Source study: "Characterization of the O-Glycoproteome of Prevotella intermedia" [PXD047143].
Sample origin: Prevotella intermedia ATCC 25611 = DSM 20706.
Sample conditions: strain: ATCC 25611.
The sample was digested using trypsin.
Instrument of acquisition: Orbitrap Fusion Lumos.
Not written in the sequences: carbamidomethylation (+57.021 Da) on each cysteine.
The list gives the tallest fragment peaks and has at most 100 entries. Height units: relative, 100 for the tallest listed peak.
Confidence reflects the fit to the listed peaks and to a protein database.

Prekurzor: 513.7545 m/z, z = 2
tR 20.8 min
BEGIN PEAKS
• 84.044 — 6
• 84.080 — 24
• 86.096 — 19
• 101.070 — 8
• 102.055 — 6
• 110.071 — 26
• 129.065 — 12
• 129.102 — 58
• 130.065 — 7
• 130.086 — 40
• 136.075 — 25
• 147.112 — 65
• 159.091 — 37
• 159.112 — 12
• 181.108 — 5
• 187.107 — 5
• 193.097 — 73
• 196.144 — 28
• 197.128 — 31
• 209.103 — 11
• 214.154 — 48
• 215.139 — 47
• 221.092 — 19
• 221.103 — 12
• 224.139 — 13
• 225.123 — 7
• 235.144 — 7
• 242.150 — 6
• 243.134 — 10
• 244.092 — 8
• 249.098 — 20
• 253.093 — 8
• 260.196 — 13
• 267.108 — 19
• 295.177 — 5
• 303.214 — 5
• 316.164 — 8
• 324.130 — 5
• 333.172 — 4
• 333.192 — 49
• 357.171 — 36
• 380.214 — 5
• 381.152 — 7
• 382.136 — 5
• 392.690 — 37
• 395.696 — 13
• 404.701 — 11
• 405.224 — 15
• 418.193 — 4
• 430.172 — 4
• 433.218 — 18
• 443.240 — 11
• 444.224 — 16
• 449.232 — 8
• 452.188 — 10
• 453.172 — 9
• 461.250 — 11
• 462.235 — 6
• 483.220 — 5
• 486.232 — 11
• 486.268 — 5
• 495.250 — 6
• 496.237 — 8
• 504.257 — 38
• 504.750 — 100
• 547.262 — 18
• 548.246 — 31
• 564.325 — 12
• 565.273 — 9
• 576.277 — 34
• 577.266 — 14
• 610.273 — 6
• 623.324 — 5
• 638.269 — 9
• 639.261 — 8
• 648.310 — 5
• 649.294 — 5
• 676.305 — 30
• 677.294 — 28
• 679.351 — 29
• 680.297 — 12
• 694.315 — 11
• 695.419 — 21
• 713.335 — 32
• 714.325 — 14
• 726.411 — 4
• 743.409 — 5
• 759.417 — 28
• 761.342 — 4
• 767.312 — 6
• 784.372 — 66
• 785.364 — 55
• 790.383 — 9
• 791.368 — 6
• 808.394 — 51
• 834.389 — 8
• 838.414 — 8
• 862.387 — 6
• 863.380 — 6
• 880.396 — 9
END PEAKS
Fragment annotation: 84.04: imm. Q-NH3; 84.08: imm. K-NH3; 86.10: imm. L/I; 101.07: imm. Q; 102.06: a1; 110.07: imm. H; 129.10: y1-H2O; 130.09: y1-NH3; 147.11: y1; 159.09: imm. W; 181.11: int(AH-CO); 209.10: int(AH); 215.14: a2; 225.12: b2-H2O; 243.13: b2; 244.09: int(DQ); 253.09: int(HD); 316.16: y2-NH3; 324.13: int(AHD); 333.19: y2; 357.17: y5^2; 381.15: int(HDQ); 392.69: y6^2; 430.17: int(DQW); 433.22: b4-H2O; 443.24: y3-H2O; 444.22: y3-NH3; 449.23: y7^2; 452.19: int(AHDQ); 461.25: y3; 504.75: prec-H2O^2; 548.25: b5-H2O; 576.28: y4; 676.31: b6-H2O; 677.29: b6-NH3; 694.32: b6; 713.34: y5; 784.37: y6; 862.39: b7-H2O; 880.40: b7
Ranking:
- Q[Deamidated]IAHDQWK - probable, 95%
Modified residues: deamidation on Q1
Chemical formula: C46H67N13O14
Precursor error: +1.4 ppm
Matched intensity: 52%
Backbone bonds with an ion: 7 of 7
Measured neutral mass: 1025.494 Da